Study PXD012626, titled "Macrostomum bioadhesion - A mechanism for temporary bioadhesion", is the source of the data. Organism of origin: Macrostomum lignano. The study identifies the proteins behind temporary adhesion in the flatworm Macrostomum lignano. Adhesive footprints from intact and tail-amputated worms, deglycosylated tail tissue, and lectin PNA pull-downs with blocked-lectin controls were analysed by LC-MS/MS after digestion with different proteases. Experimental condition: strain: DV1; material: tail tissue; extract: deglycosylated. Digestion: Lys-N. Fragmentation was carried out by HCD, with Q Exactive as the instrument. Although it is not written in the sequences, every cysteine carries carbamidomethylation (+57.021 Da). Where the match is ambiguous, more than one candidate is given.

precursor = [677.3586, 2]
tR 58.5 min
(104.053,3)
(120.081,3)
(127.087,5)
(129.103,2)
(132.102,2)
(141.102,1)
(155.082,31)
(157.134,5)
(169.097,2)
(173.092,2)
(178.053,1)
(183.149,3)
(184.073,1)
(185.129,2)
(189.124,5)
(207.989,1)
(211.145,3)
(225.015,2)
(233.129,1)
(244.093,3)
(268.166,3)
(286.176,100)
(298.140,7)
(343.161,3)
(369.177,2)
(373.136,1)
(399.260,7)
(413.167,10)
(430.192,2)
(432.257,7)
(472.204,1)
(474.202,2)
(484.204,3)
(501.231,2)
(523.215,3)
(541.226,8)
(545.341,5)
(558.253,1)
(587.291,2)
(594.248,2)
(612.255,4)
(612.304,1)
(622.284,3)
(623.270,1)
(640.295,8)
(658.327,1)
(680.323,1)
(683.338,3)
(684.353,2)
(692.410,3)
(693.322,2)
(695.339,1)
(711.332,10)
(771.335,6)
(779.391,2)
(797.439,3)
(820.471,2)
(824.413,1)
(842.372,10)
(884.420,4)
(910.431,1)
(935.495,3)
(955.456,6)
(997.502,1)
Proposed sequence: APAEDQVMILPGL
Confidence: 0.99
PTMs: none | Formula: C60H100N14O19S | Error: +1.2 ppm | Matched intensity: 75% | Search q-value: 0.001 | Observed mass: 1352.703 Da | Termini: one end was not made by the enzyme | Order not fixed by the main ion series: A1-P2, A3-E4, Q6-V7
Assigned peaks: 104.053 -> imm M, 127.087 -> PG-28 internal, 132.102 -> y1, 141.102 -> a2, 155.082 -> PG internal, 169.097 -> b2, 183.149 -> LP-28 internal, 189.124 -> y2, 211.145 -> LP internal, 244.093 -> DQ internal, 268.166 -> y3-18, 286.176 -> y3, 298.140 -> PAE internal, 343.161 -> DQV internal, 369.177 -> b4, 373.136 -> EDQ internal, 399.260 -> y4, 413.167 -> PAED internal, 472.204 -> EDQV internal, 474.202 -> DQVM internal, 484.204 -> b5, 541.226 -> PAEDQ internal, 594.248 -> b6-18, 640.295 -> PAEDQV internal, 683.338 -> a7, 693.322 -> b7-18, 711.332 -> b7, 842.372 -> b8, 955.456 -> b9